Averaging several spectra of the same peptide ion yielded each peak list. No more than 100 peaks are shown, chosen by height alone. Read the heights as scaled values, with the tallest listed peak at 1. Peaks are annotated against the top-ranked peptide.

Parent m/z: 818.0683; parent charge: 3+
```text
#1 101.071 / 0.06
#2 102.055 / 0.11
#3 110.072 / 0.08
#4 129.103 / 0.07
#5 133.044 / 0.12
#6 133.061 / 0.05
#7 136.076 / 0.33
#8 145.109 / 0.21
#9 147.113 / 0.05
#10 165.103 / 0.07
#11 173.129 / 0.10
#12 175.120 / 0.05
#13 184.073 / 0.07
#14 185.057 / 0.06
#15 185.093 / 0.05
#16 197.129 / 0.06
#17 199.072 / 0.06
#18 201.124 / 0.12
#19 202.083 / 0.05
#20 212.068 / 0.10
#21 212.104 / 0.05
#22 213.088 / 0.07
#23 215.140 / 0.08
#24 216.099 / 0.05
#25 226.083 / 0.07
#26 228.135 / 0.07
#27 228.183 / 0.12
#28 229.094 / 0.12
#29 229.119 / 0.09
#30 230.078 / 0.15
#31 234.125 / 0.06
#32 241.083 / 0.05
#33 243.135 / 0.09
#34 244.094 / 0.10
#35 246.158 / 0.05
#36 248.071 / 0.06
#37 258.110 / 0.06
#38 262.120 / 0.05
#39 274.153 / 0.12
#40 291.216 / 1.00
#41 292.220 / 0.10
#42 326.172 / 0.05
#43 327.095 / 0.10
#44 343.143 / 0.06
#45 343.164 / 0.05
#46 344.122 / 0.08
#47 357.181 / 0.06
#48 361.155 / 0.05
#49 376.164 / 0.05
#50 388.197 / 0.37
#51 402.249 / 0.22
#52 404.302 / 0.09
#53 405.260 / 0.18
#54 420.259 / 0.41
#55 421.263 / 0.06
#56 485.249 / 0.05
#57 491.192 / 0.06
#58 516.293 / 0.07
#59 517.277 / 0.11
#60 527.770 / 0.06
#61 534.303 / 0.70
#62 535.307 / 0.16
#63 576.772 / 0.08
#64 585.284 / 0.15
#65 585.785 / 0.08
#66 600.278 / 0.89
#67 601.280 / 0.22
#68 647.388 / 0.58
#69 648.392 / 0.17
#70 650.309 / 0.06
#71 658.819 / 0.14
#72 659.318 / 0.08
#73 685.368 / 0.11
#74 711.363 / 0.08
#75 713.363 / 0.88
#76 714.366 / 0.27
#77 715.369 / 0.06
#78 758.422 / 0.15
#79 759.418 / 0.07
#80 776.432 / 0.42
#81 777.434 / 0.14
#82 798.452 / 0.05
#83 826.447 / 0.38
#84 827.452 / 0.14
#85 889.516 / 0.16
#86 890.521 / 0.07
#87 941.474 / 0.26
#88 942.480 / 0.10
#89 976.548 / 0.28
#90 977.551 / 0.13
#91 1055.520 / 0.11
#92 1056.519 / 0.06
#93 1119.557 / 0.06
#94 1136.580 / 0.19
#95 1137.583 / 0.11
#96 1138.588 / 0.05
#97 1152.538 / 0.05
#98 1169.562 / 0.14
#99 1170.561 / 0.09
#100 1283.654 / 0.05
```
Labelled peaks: 291.216 -> y1 +K[+144.1021], 420.259 -> y2 +E, 534.303 -> y3 +N, 647.388 -> y4 +L, 776.432 -> y5 +E, 889.516 -> y6 +L, 976.548 -> y7 +S, 1136.580 -> y8 +C[+57.0215], 1283.654 -> y9 +F, 274.153 -> b1 +[+144.1021]-E, 388.197 -> b2 +N, 485.249 -> b3 +P, 600.278 -> b4 +D, 713.363 -> b5 +L, 826.447 -> b6 +L, 941.474 -> b7 +D, 1055.520 -> b8 +N, 1169.562 -> b9 +N, 402.249 -> y2-H2O, 516.293 -> y3-H2O, 517.277 -> y3-NH3, 758.422 -> y5-H2O, 1119.557 -> y8-NH3, 1152.538 -> b9-NH3, 246.158 -> a1, 685.368 -> a5, 798.452 -> a6, 173.129 -> internal-SL-CO, 185.093 -> internal-PD-CO, 201.124 -> internal-SL, 202.083 -> internal-DN-CO, 212.104 -> internal-NP, 213.088 -> internal-PD, 215.140 -> internal-LE-CO, 216.099 -> internal-NE-CO, 226.083 -> internal-NE-H2O, 228.135 -> internal-LN, 229.094 -> internal-NN, 229.119 -> internal-DL, 230.078 -> internal-DN, 234.125 -> internal-NF-CO, 243.135 -> internal-LE, 244.094 -> internal-NE, 248.071 -> internal-C[+57.0215]S, 262.120 -> internal-NF, 326.172 -> internal-PDL, 343.143 -> internal-C[+57.0215]SL-H2O, 343.164 -> internal-LDN, 344.122 -> internal-DNN, 357.181 -> internal-ELN, 361.155 -> internal-C[+57.0215]SL, 376.164 -> internal-NNF, 491.192 -> internal-DNNF, 102.055 -> imm(E), 133.044 -> imm(C(cam)), 145.109 -> tag ion, 292.220 -> y1 M+1, 421.263 -> y2 M+1, 535.307 -> y3 M+1, 601.280 -> b4 M+1, 648.392 -> y4 M+1, 714.366 -> b5 M+1, 715.369 -> b5 M+2, 759.418 -> y5-H2O M+1, 777.434 -> y5 M+1, 827.452 -> b6 M+1, 890.521 -> y6 M+1, 942.480 -> b7 M+1, 977.551 -> y7 M+1, 1056.519 -> b8 M+1, 1137.583 -> y8 M+1, 1138.588 -> y8 M+2, 1170.561 -> b9 M+1
Putative peptide: [+144.1021]-ENPDLLDNNFC[+57.0215]SLELNEK[+144.1021]
Confidence: 0.99
Chemical formula: C99[13C]6H166N26[15N]2O37S | Monoisotopic mass: 2451.1831 Da | Intensity explained: 83% | Cleavages seen: 17 of 17

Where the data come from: Taxonomy: Plasmodium falciparum. Fragmentation = HCD.